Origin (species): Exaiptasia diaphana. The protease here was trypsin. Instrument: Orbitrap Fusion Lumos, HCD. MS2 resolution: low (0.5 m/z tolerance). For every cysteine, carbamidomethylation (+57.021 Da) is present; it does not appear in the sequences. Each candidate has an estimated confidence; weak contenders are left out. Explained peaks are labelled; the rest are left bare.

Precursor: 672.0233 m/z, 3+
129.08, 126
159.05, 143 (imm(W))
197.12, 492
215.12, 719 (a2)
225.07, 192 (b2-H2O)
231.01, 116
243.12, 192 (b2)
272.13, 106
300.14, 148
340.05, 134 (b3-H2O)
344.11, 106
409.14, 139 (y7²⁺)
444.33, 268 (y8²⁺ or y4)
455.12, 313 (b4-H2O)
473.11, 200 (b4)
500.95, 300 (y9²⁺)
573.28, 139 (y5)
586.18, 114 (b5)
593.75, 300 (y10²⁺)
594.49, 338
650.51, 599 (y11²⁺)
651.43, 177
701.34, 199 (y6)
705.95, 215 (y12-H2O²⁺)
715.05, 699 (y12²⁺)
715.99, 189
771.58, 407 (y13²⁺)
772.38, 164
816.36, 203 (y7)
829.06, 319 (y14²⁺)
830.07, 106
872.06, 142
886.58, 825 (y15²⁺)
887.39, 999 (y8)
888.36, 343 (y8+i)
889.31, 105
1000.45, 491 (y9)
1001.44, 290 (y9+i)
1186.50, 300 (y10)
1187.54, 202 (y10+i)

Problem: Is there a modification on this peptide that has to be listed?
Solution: No modifications to list.

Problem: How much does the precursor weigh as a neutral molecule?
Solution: Neutral mass: 2013.048 Da; formula: (m/z − 1.00728) × 3.

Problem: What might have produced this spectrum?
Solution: EIDDLELWIADKEVVAR (near certain, 99%)

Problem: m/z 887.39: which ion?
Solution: The identity of the m/z 887.39 peak is y8: the last 8 residues (ADKEVVAR), charge 1+.

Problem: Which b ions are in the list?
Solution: b2, b4 and b5.